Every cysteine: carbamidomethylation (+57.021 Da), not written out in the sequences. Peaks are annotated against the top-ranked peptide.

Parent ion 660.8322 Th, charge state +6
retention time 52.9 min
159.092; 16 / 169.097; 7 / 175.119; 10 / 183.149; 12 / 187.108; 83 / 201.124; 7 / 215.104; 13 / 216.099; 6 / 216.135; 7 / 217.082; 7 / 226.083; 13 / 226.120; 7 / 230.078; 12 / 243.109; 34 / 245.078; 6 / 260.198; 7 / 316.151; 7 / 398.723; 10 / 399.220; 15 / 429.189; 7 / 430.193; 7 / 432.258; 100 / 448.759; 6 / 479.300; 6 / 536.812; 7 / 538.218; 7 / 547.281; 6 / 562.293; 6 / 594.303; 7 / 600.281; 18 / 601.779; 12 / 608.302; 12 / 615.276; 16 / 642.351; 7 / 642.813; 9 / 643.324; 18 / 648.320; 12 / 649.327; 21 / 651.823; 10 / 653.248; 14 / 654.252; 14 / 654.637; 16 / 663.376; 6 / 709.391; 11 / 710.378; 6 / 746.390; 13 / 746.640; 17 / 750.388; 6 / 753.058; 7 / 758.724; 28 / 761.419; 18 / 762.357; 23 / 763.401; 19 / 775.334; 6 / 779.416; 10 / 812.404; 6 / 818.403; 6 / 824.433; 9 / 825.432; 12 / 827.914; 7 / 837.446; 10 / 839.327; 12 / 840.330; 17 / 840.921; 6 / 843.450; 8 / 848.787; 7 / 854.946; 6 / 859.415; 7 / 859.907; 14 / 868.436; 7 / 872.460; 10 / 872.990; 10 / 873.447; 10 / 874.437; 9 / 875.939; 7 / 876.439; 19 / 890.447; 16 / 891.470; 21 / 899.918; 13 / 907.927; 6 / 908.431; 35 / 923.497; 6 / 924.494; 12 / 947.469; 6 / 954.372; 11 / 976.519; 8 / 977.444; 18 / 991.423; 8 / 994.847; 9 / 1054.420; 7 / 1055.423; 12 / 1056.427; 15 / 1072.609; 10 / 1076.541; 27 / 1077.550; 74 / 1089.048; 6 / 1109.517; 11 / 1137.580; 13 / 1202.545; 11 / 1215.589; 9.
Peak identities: 187.108 a(2), 758.724 y(22)(3+), 876.439 y(16)(2+), 977.444 y(8), 615.276 y(5), 215.104 b(2), 1137.580 y(22)(2+), 601.779 y(10)(2+), 1202.545 y(10), 994.847 y(29)(3+), 812.404 y(14)(2+), 1089.048 y(21)(2+), 840.921 y(15)(2+)
Rank 1: DVNDTASFKPPEVASKPPGASLAGPKPVPQSQFSEHDK, strong, 90%
PTMs: none; Molecular formula: C175H271N47O58; Calculated mass: 3958.9701 Da; Protein: Tight junction protein 1 (Tjp1, P39447); Residues: 1283-1320; Taxon: Mus musculus; Measured neutral mass: 3958.950 Da; Order not shown by the fragments: D1-V2, N3-K9, P10-K16, P18-L22, P25-V28, P29-Q30, S31-F33, S34-K38
Probably mixed in: YPIEHGIITNWDDM(ox)EK (3+, m/z 659.64): 538.218 y(4), 653.248 y(5), 839.327 y(6), 923.497 b(8), 1054.420 y(8)

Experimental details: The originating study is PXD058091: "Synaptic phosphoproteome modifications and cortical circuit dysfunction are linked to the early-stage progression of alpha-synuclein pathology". The analysed material came from Mus musculus. Mice were injected in the cortex or striatum with mouse alpha-synuclein preformed fibrils (PFFs) or monomeric alpha-synuclein as control to model early synucleinopathy. Phosphoproteomics of sensorimotor cortex homogenates 3 months post-injection compares PFF- versus monomer-injected animals for each injection site. Sample details: strain: C57; material: sensorimotor cortex homogenate; treatment: alpha-synuclein preformed fibrils; time: 3 months post-injection; extract: phosphopeptide enrichment (PolyMAC). Digestion of the proteins employed trypsin. Fragmentation: HCD; instrument: Orbitrap Fusion Lumos.